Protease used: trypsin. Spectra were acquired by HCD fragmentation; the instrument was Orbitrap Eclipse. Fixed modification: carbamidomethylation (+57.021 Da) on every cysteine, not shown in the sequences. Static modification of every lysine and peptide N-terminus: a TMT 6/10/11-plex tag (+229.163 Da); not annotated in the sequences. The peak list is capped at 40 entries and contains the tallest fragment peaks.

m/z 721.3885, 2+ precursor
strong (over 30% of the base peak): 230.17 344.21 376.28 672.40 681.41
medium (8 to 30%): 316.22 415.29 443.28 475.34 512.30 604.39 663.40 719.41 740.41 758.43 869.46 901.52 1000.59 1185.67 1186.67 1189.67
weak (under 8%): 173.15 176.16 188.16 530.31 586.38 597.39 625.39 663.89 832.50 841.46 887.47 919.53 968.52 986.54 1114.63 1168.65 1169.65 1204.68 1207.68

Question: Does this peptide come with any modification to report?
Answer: Yes, it is modified: phosphorylation on S3.

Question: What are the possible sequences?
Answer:
- NVS(+79.97)LDEVK (0.99)

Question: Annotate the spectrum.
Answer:
  230.17 tag ion
  316.22 a(1)
  344.21 b(1)
  376.28 y(1)
  415.29 a(2)
  443.28 b(2)
  475.34 y(2)
  512.30 b(3)-98
  586.38 y(3)-18
  604.39 y(3)
  625.39 b(4)-98
  672.40 precursor-98^2
  719.41 y(4)
  740.41 b(5)-98
  832.50 y(5)
  869.46 b(6)-98
  901.52 y(6)-98
  968.52 b(7)-98
  1000.59 y(7)-98

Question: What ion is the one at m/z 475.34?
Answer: m/z 475.34 corresponds to y(2), i.e. the last 2 residues (VK), charge 1+.

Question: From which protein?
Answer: Uncharacterized protein (PF3D7_0530300, C0H4G8), residues 277 to 284.

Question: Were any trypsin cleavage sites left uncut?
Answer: No, none.